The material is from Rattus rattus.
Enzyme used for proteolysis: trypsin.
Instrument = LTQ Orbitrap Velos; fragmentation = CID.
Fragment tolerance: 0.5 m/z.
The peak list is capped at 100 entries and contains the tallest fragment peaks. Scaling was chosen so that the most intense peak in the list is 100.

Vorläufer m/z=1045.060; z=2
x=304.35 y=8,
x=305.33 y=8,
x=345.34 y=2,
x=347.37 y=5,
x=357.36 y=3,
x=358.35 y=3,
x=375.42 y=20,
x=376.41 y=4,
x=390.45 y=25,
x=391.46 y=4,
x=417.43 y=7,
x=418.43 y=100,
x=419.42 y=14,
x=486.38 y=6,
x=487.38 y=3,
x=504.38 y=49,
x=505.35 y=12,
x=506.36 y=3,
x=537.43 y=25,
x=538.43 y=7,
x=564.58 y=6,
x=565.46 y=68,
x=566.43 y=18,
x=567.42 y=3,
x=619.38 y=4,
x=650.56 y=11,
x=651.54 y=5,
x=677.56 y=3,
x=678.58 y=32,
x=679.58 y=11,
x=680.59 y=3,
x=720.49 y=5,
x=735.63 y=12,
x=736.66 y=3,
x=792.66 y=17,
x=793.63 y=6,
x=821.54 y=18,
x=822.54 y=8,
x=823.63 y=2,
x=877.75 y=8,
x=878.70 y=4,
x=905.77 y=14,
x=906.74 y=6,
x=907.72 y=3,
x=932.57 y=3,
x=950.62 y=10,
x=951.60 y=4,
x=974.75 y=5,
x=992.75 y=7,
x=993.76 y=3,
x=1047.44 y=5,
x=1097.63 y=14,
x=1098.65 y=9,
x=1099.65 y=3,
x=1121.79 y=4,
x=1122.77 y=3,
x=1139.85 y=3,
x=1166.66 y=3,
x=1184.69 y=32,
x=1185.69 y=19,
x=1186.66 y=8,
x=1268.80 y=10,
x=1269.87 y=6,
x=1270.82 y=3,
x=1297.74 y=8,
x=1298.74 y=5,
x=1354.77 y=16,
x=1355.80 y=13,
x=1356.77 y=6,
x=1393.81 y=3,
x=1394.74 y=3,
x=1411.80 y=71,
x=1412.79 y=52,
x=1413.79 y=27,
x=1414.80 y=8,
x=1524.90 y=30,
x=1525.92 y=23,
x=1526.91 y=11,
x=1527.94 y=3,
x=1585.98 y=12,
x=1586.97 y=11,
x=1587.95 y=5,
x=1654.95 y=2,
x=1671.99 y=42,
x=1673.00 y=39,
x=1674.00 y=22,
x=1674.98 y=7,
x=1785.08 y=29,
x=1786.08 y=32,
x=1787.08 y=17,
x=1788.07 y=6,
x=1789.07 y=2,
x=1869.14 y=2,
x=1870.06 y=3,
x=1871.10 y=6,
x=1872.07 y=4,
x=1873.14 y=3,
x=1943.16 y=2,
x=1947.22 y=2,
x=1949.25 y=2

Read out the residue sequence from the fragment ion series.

Precursor record: m/z 1045.060 | charge 2+ | neutral mass 2088.105 Da.

Series: y; read from: C-terminus; start: water plus a proton (19.018):
y ion 375.42: +356.40 = a stretch of undetermined residues
y ion 504.38: +128.96 = E
y ion 619.38: +115.00 = D
y ion 720.49: +101.11 = T
y ion 821.54: +101.05 = T
y ion 950.62: +129.08 = E
y ion 1097.63: +147.01 = F
y ion 1184.69: +87.06 = S
y ion 1297.74: +113.05 = L/I
y ion 1354.77: +57.03 = G
y ion 1411.80: +57.03 = G
y ion 1524.90: +113.10 = L/I
y ion 1671.99: +147.09 = F
Delta (MH+ - last y): 417.12 = L/I with the terminal +304.21

b series, N-terminal end first, starting from the mass of a proton (1.007):
b1 418.43: +417.42 = L/I with the terminal +304.21
b2 565.46: +147.03 = F
b3 678.58: +113.12 = L/I
b4 735.63: +57.05 = G
b5 792.66: +57.03 = G
b6 905.77: +113.11 = L/I
b7 992.75: +86.98 = S
b8 1139.85: +147.10 = F
b9 1268.80: +128.95 = E
b ion 1585.98: +317.18 = a gap that could be M + W

Combined: (+304.21)-LFLGGLSFETTDE[gap 356.40]. These steps give only the mass of each gap. L = Leu or Ile.

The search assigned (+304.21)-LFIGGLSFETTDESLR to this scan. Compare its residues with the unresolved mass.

- SLR: calculated 356.217, observed 356.40
Whole peptide: calculated 2088.105 Da, measured 2088.105.

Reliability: very high, 99%
What each peak is:
| m/z | ion |
|---|---|
| 357.36 | y3-H2O |
| 358.35 | y3-NH3 |
| 375.42 | y3 |
| 376.41 | y3 isotope |
| 390.45 | a1 |
| 418.43 | b1 |
| 419.42 | b1 isotope |
| 486.38 | y4-H2O |
| 504.38 | y4 |
| 505.35 | y4 isotope |
| 537.43 | a2 |
| 565.46 | b2 |
| 566.43 | b2 isotope |
| 619.38 | y5 |
| 650.56 | a3 |
| 678.58 | b3 |
| 679.58 | b3 isotope |
| 720.49 | y6 |
| 735.63 | b4 |
| 736.66 | b4 isotope |
| 792.66 | b5 |
| 793.63 | b5 isotope |
| 821.54 | y7 |
| 822.54 | y7 isotope |
| 877.75 | a6 |
| 905.77 | b6 |
| 906.74 | b6 isotope |
| 932.57 | y8-H2O |
| 950.62 | y8 |
| 951.60 | y8 isotope |
| 974.75 | b7-H2O |
| 992.75 | b7 |
| 993.76 | b7 isotope |
| 1097.63 | y9 |
| 1098.65 | y9 isotope |
| 1121.79 | b8-H2O |
| 1139.85 | b8 |
| 1166.66 | y10-H2O |
| 1184.69 | y10 |
| 1185.69 | y10 isotope |
| 1268.80 | b9 |
| 1269.87 | b9 isotope |
| 1297.74 | y11 |
| 1298.74 | y11 isotope |
| 1354.77 | y12 |
| 1355.80 | y12 isotope |
| 1393.81 | y13-H2O |
| 1411.80 | y13 |
| 1412.79 | y13 isotope |
| 1524.90 | y14 |
| 1525.92 | y14 isotope |
| 1585.98 | b12 |
| 1586.97 | b12 isotope |
| 1654.95 | y15-NH3 |
| 1671.99 | y15 |
| 1673.00 | y15 isotope |